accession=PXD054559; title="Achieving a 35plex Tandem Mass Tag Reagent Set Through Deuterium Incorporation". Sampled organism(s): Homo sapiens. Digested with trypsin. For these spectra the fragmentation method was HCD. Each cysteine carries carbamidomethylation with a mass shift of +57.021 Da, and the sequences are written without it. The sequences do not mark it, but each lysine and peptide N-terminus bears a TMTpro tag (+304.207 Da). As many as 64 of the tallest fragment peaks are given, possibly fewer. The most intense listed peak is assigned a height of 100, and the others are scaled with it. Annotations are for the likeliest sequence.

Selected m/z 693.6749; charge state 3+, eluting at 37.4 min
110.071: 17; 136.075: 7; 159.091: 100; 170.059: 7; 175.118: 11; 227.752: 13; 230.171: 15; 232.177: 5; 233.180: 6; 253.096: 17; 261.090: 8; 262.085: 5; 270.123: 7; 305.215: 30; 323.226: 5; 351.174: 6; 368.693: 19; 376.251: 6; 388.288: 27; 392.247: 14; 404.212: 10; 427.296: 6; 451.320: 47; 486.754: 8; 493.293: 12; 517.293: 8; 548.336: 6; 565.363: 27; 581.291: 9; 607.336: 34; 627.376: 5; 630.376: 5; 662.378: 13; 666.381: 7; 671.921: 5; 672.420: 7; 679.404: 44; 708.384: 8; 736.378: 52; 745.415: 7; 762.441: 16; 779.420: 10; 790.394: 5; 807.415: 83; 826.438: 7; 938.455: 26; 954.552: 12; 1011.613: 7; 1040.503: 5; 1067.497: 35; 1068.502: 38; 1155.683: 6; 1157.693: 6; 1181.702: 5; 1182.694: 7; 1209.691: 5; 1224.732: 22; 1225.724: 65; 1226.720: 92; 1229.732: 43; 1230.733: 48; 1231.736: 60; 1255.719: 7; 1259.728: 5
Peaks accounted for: y1 +K at 451.320 | y2 +N at 565.363 | y3 +N at 679.404 | y4 +M[+15.9949] at 826.438 | b1 +S at 392.247 | b2 +T at 493.293 | b3 +N at 607.336 | b4 +E at 736.378 | b5 +A at 807.415 | b6 +M at 938.455 | b7 +E at 1067.497 | y2-NH3 at 548.336 | y3-NH3 at 662.378 | y4-CH4SO at 762.441 | b5-NH3 at 790.394 | a4 at 708.384 | a5 at 779.420 | internal-ME at 261.090 | internal-M[+15.9949]N at 262.085 | Imm-W at 159.091 | tag ion at 305.215 | b7 isotope at 1068.502
First choice: STNEAMEWM[+15.9949]NNK
Conf.: 99%
Alternatives: nothing close
Formula: C75[13C]14H141N19[15N]4O29S2; Error: -1.4 ppm; Source protein: Heat shock 70 kDa protein 4 (HSPA4, P34932); Protein positions: 737-748; Order taken from the database: none